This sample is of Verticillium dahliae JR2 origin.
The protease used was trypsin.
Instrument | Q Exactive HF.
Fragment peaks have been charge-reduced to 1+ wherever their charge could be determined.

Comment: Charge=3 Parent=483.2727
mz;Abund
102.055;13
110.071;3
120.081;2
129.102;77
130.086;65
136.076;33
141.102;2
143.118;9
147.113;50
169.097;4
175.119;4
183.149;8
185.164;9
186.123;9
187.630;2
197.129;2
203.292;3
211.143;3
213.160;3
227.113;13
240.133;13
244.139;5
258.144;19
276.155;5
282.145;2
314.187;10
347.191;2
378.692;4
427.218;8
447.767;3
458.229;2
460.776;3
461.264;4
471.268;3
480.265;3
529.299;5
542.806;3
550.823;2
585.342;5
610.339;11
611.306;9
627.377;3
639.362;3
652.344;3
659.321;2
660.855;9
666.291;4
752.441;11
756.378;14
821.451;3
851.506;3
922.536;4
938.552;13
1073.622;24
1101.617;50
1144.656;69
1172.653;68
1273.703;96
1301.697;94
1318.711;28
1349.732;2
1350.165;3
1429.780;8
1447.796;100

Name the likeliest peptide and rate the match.
  SRLNRPLTYAEK (prob. 0.99)

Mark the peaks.
- y1, 147.113
- y2, 276.155
- y3, 347.191
- y5, 611.306
- b2, 244.139
- b4, 471.268
- b5++, 314.187
- b8, 938.552
- b9, 1101.617
- b10, 1172.653
- b11, 1301.697
- y1-H2O, 129.102
- y1-NH3, 130.086
- y2-H2O, 258.144
- y8-H2O++, 480.265
- b2-NH3, 227.113
- b5-NH3, 610.339
- b8-H2O++, 460.776
- b8-NH3++, 461.264
- a9, 1073.622
- a10, 1144.656
- a11, 1273.703
- precursor, 1447.796
- int PL-CO, 183.149
- int PL, 211.143
- E immonium, 102.055
- Y immonium, 136.076

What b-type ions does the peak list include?
b2, b4, b5, b8, b9, b10 and b11.

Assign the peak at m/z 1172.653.
The ion b10 accounts for m/z 1172.653: the first 10 residues (SRLNRPLTYA), charge 1+.